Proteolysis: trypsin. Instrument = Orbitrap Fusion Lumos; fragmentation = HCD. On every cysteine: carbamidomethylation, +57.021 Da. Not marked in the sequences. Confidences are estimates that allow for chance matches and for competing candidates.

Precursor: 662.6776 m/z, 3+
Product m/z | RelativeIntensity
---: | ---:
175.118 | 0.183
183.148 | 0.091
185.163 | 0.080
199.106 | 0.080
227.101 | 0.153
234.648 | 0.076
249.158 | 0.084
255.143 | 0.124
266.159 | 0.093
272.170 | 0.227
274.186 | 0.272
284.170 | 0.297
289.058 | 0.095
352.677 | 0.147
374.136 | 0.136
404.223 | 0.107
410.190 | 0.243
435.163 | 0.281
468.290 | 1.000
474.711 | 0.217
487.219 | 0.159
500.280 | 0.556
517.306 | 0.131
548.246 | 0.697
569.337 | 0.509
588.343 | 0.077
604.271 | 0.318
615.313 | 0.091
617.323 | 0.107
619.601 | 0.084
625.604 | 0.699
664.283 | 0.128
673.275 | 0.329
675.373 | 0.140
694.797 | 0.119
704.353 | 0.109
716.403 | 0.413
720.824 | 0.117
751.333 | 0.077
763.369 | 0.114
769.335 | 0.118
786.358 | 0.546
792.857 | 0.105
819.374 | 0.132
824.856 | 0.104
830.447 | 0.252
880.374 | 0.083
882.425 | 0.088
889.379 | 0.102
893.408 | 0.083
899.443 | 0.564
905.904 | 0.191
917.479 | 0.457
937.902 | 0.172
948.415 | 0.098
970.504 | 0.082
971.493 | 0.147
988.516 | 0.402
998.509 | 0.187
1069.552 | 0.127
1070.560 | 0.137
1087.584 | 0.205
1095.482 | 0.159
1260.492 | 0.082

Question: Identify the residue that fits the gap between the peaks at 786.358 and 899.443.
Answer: Measured gap 113.085 versus residue mass 113.084: a match to leucine or isoleucine (L/I).

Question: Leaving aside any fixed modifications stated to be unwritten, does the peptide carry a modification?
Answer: No.

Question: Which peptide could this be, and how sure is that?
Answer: DKEGNEIIVASNFTPVPR
Probability: 0.99

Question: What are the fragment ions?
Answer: y1 = 175.118, internal-TP = 199.106, b2-NH3 = 227.101, y4²⁺ = 234.648, y2-NH3 = 255.143, y2 = 272.170, y4 = 468.290, y5 = 569.337, b6 = 673.275, y6 = 716.403, b7-NH3 = 769.335, b7 = 786.358, y7 = 830.447, b8 = 899.443, y8 = 917.479, y9-H2O = 970.504, y9-NH3 = 971.493, y9 = 988.516, b9 = 998.509, b10 = 1069.552, y10-NH3 = 1070.560, y10 = 1087.584